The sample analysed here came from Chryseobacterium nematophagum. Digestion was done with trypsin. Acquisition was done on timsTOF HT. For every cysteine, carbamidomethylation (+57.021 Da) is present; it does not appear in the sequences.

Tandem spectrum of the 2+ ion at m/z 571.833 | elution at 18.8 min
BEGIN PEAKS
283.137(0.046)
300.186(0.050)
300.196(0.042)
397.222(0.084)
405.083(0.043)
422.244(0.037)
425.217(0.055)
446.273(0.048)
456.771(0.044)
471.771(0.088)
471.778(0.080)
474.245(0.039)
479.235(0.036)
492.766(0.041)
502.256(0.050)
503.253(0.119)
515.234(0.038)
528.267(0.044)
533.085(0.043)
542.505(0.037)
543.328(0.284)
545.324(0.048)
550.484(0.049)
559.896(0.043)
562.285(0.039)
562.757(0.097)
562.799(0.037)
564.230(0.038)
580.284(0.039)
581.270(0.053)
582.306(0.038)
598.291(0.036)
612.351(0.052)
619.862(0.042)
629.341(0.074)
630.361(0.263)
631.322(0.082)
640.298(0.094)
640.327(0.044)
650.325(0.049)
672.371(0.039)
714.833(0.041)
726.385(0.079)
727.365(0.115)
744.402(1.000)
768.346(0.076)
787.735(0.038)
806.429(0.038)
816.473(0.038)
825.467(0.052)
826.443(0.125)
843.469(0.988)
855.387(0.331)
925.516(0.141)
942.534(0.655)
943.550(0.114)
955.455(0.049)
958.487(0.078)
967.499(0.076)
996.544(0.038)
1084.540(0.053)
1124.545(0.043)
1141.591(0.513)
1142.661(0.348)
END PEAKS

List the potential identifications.
SIVVNSPNGKK
Confidence: 99%
Other contenders: -

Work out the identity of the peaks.
y7 (744.40); y8 (843.47); y9 (942.53); p (1142.66); y5 (543.33); y6 (630.36); y9-NH3 (925.52); y8-NH3 (826.44); y7-NH3 (727.37); y9^2 (471.77); int PNGK (397.22); y7-H2O (726.39); y6-H2O (612.35); y8-H2O (825.47); y4 (446.27); b3 (300.20); b10 (996.54); y8^2 (422.24)

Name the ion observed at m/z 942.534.
m/z 942.534 = y9; the last 9 residues (VVNSPNGKK), charge 1+.

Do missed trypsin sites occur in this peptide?
1 found, after K10.

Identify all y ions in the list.
y4, y5, y6, y7, y8 and y9.

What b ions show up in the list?
b3 and b10.